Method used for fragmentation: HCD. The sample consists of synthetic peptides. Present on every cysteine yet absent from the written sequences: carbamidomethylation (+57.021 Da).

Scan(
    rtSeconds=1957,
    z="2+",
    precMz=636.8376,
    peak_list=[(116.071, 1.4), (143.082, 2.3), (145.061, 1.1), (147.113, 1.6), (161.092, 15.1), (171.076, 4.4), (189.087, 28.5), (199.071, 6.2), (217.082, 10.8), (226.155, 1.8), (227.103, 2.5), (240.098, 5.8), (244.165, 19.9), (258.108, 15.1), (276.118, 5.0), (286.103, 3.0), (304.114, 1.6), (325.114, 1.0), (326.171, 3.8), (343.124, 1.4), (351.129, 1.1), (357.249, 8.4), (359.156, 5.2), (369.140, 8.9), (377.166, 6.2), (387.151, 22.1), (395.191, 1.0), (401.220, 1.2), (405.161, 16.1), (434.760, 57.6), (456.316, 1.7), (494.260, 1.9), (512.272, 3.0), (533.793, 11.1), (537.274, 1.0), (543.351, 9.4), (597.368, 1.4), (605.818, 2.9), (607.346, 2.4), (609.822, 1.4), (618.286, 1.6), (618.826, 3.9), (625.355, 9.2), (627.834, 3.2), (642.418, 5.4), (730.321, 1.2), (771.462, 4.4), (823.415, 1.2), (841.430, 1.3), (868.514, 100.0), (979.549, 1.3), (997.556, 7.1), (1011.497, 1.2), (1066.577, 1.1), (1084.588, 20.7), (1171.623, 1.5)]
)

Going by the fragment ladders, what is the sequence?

The neutral mass of the precursor (m/z 636.8376, 2+) is 1271.661 Da.

We read the y series from the C-terminus, starting from water plus a proton (19.018):
y1 147.113: +128.095 = K
y2 244.165: +97.052 = P
y3 357.249: +113.084 = L/I
y4 456.316: +99.067 = V
y5 543.351: +87.035 = S
y6 642.418: +99.067 = V
y7 771.462: +129.044 = E
y8 868.514: +97.052 = P
y9 997.556: +129.042 = E
y10 1084.588: +87.032 = S
y11 1171.623: +87.035 = S
What remains between the final y ion and the whole peptide (MH+)? 101.04 = T

b ions in order from the N-terminus, measured from a proton (1.007):
b2 189.087: +188.080 = a gap consistent with G + M, or S + T
b3 276.118: +87.031 = S
b4 405.161: +129.043 = E
b? 730.321: +325.160 = an unassigned stretch

This spectrum was matched to TSSEPEVSVLPK, which has a computed mass of 1271.661 Da. Telling L from I takes more than these masses.

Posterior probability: 99%
Assigned peaks: 147.11 [y1], 244.17 [y2], 357.25 [y3], 456.32 [y4], 543.35 [y5], 642.42 [y6], 771.46 [y7], 868.51 [y8], 434.76 [y8²⁺], 997.56 [y9], 1084.59 [y10], 1171.62 [y11], 189.09 [b2], 276.12 [b3], 405.16 [b4], 730.32 [b7], 226.16 [y2-H2O], 979.55 [y9-H2O], 1066.58 [y10-H2O], 533.79 [y10-H2O²⁺], 171.08 [b2-H2O], 258.11 [b3-H2O], 387.15 [b4-H2O], 1011.50 [b10-H2O], 161.09 [a2], 377.17 [a4], 627.83 [prec-H2O²⁺], 199.07 [int. SE-H2O], 217.08 [int. SE], 227.10 [int. EP], 286.10 [int. SSE-H2O], 304.11 [int. SSE], 326.17 [int. PEV], 512.27 [int. PEVSV], 625.36 [int. PEVSVL]